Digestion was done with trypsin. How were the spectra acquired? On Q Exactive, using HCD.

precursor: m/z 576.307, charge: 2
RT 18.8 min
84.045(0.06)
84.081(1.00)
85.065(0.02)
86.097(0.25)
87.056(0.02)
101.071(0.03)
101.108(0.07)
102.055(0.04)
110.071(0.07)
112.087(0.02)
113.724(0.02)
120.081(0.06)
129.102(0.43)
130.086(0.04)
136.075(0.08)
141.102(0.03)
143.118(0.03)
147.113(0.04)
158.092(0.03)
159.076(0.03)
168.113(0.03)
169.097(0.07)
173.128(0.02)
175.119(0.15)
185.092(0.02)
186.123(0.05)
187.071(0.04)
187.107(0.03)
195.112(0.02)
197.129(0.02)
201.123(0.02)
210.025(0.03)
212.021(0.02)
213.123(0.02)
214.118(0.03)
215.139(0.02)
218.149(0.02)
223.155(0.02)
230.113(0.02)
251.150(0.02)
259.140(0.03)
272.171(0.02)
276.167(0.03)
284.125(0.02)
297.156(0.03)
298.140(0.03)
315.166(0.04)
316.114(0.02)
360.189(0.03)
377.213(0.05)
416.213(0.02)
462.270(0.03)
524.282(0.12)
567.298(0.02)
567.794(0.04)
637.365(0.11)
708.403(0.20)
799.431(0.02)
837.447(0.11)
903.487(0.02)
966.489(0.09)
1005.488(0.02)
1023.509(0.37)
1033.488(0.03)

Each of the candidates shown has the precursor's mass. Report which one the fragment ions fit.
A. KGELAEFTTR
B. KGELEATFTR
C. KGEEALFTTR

Candidate C. Matched b and y ions stand at 9 for A, 8 for B and 11 for C.

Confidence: 0.99
Ion assignments: 175.119 [y1], 276.167 [y2], 377.213 [y3], 524.282 [y4], 637.365 [y5], 708.403 [y6], 837.447 [y7], 966.489 [y8], 1023.509 [y9], 186.123 [b2], 315.166 [b3], 158.092 [y1-NH3], 259.140 [y2-NH3], 360.189 [y3-NH3], 168.113 [b2-H2O], 169.097 [b2-NH3], 297.156 [b3-H2O], 298.140 [b3-NH3], 101.108 [a1], 567.298 [prec-H2O²⁺], 567.794 [prec-NH3²⁺], 159.076 [int. GE-CO], 187.071 [int. GE], 316.114 [int. GEE], 84.045 [Imm-E-H2O], 84.081 [Imm-K-NH3], 86.097 [Imm-L/I], 102.055 [Imm-E], 112.087 [Imm-R-NH3], 120.081 [Imm-F]